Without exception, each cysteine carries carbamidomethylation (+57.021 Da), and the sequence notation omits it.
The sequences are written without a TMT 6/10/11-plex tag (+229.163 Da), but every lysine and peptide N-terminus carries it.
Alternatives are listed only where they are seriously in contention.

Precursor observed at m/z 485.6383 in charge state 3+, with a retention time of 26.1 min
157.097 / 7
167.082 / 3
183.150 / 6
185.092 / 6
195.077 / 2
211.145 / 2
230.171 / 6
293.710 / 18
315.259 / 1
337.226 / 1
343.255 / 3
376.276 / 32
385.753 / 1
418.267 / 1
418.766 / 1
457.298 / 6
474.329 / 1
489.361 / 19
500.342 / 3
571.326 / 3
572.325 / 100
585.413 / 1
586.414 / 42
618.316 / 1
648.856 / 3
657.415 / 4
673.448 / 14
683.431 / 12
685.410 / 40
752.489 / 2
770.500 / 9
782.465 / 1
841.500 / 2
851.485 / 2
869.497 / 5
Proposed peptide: LNDLPSPIK
P(correct): 99%
Mass error: +1.4 ppm | Backbone bonds with an ion: 8 of 8 | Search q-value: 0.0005 | Species: Chlamydomonas reinhardtii | Residues whose order the peaks leave open: none
Assigned peaks: int. PS-28 = 157.097, int. PS-18 = 167.082, int. LP-28 = 183.150, int. PS = 185.092, int. LP = 211.145, tag ion = 230.171, y3^2 = 293.710, a1 = 315.259, y4^2 = 337.226, b1 = 343.255, y1 = 376.276, y5^2 = 385.753, b2 = 457.298, y2 = 489.361, b3 = 572.325, y3 = 586.414, a4 = 657.415, y4 = 673.448, b4 = 685.410, y5-18 = 752.489, y5 = 770.500, b5 = 782.465, a6 = 841.500, b6-18 = 851.485, b6 = 869.497

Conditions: Sample organism: Chlamydomonas reinhardtii. Sample conditions: material: extracellular vesicles from culture medium. enzyme=trypsin. The peptide ions were fragmented by HCD; the mass spectrometer was Orbitrap Fusion.